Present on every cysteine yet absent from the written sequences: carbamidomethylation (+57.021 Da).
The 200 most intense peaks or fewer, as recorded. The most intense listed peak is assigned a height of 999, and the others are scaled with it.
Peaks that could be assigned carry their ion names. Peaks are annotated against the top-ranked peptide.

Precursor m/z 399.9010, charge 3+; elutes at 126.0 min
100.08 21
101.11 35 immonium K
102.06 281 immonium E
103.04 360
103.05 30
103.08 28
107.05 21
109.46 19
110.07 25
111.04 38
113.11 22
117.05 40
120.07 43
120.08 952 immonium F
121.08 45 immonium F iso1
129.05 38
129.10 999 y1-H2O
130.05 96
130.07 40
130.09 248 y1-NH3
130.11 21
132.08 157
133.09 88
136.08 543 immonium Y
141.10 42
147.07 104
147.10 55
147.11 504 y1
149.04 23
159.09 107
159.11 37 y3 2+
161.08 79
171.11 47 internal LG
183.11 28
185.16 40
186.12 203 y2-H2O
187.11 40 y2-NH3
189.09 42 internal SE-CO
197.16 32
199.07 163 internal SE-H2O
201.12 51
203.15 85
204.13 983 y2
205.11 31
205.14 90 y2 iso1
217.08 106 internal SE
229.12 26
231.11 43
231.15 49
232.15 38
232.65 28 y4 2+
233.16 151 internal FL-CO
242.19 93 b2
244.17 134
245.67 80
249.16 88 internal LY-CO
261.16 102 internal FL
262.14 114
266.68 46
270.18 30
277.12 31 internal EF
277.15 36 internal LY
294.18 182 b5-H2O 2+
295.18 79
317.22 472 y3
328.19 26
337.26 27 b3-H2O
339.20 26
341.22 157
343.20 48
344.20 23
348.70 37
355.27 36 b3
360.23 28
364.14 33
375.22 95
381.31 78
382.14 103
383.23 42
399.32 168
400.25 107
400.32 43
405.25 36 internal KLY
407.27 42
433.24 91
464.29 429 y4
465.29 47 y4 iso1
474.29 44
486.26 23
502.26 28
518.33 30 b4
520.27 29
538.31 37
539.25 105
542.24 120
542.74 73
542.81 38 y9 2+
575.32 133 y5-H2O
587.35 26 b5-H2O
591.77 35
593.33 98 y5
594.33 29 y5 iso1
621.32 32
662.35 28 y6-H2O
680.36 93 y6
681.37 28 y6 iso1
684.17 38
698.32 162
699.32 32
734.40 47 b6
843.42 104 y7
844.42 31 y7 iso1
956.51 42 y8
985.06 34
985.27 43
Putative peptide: LKLYSEFLGK (secure, 99%)
Molecular formula: C58H92N12O15 | Matched intensity: 64% | Bond coverage: 9 of 9 | Measured neutral mass: 1196.681 Da

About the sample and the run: The sample is from Homo sapiens. Sample details: method: Q Exactive, LC-MS/MS. Protein digestion was performed with trypsin. Fragmentation = HCD.